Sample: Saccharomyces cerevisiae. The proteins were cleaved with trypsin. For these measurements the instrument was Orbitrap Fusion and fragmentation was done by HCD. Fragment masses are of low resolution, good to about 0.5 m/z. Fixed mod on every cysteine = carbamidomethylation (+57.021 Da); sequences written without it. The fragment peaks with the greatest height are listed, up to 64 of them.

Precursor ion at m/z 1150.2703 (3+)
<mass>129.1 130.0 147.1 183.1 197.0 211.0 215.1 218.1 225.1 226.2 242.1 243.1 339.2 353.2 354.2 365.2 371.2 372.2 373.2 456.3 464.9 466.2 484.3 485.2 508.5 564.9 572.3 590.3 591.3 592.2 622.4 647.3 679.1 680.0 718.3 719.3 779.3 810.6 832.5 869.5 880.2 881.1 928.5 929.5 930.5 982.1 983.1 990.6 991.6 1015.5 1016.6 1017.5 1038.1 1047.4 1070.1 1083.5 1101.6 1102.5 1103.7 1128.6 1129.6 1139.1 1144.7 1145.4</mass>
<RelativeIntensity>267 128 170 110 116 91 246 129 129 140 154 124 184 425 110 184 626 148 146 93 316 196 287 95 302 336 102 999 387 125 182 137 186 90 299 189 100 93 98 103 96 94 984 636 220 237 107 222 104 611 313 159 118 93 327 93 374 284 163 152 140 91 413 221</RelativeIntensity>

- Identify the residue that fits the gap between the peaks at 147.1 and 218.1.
  Gap 71.0: alanine (A), residue mass 71.0.

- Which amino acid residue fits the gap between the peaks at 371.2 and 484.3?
  Gap 113.1: leucine or isoleucine (L/I), residue mass 113.1.

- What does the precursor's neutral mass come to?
  Applying (m/z − 1.00728) × 3 yields 3447.789 Da.

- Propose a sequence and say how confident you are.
  ELQLYANLRPCNFASDSLLDLSPIKPQFAK
Posterior probability: 99%
Alternatives: none

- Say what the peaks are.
  y1-H2O	129.1
y1	147.1
y3++	183.1
a2	215.1
y2	218.1
b2-H2O	225.1
b3-H2O	353.2
y3	365.2
b3	371.2
b3 13C	372.2
a4	456.3
y8++	464.9
b4	484.3
b4 13C	485.2
y9++	508.5
y10++	564.9
y5-H2O	572.3
y5	590.3
y5 13C	591.3
y11++	622.4
b5	647.3
y12++	679.1
b6 or y6	718.3
b13++	810.6
b7	832.5
y16++	880.2
y8	928.5
y8 13C	929.5
b17++	990.6
y9	1015.5
y9 13C	1016.6
b9-H2O	1083.5
b9	1101.6
b9 13C	1102.5
y10	1128.6

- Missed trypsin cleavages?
  None.

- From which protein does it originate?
  3-isopropylmalate dehydrogenase (LEU2, P04173), residues 99 to 128.